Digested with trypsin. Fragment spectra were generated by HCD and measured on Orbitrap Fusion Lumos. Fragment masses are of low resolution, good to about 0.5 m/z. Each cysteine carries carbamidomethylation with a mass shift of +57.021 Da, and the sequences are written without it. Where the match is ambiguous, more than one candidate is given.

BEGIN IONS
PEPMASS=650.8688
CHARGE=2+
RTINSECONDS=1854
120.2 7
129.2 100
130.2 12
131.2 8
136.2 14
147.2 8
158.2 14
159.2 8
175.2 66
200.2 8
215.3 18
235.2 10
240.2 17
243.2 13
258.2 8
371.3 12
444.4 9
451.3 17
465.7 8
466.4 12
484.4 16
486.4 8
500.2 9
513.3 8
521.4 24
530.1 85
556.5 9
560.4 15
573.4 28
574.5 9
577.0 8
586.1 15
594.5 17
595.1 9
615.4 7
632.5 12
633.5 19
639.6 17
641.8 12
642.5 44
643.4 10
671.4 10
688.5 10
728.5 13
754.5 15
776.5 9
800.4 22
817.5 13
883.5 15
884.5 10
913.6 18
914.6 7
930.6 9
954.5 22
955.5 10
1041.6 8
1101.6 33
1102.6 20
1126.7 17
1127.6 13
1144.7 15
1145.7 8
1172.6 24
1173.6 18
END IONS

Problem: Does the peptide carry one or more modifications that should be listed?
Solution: No, none to report.

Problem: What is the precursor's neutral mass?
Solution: Neutral mass: 1299.723 Da; formula: (m/z − 1.00728) × 2.

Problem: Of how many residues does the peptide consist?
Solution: It contains 10 residues.

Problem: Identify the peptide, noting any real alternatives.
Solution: LEKIEDELRR
Chance of being right: 99%

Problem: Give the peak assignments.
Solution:
- y1-NH3, 158.2
- y1, 175.2
- a2, 215.3
- b2, 243.2
- b3, 371.3
- y3, 444.4
- y7++, 465.7
- b4-H2O, 466.4
- b4, 484.4
- y8++, 530.1
- y4-NH3, 556.5
- y4, 573.4
- y4 isotope, 574.5
- y9++, 594.5
- precursor-H2O++, 641.8
- y5-NH3, 671.4
- y5, 688.5
- b6, 728.5
- y6-NH3, 800.4
- y6, 817.5
- y7-NH3, 913.6
- y7-NH3 isotope, 914.6
- y7, 930.6
- y8-NH3, 1041.6
- b9, 1126.7
- b9 isotope, 1127.6